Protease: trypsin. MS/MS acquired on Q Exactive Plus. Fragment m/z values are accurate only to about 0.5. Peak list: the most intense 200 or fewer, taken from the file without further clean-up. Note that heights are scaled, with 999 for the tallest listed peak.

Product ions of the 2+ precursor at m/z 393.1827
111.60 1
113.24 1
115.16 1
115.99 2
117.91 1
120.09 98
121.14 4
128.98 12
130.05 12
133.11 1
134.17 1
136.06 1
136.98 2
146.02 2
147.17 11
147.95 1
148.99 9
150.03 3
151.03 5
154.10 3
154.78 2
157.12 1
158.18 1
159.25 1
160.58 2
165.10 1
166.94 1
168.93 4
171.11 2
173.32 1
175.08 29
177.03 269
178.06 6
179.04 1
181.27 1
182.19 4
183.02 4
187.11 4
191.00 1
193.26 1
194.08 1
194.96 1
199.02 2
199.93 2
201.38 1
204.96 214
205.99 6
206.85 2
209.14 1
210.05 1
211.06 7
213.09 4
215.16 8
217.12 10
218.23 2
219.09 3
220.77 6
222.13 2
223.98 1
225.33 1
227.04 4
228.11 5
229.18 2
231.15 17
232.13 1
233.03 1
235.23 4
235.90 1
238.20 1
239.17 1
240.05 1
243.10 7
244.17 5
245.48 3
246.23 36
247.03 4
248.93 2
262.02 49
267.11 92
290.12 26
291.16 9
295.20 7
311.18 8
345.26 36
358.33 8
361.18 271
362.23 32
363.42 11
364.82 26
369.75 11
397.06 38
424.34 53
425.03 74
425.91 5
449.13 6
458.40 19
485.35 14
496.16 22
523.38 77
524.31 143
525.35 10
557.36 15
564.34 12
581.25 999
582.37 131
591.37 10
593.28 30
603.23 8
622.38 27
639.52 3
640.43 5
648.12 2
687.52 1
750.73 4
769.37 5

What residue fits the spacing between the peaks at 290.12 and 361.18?
Here the gap is 71.06, a match for alanine (A) with its residue mass of 71.04.

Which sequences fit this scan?
#1 GFGYADR [almost certain, 99%]

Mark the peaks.
m/z 120.09: F immonium
m/z 175.08: y1
m/z 177.03: a2
m/z 204.96: b2
m/z 262.02: b3
m/z 290.12: y2
m/z 361.18: y3
m/z 362.23: y3 13C
m/z 364.82: y6(2+)
m/z 397.06: a4
m/z 425.03: b4
m/z 425.91: b4 13C
m/z 496.16: b5
m/z 524.31: y4
m/z 525.35: y4 13C
m/z 581.25: y5
m/z 582.37: y5 13C
m/z 593.28: b6-H2O

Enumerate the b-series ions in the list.
b2, b3, b4 and b5.

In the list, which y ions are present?
y1, y2, y3, y4, y5 and y6.

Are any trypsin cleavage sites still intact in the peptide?
Zero missed sites.

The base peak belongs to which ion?
m/z 581.25 is identified as y5, representing the last 5 residues (GYADR), charge 1+.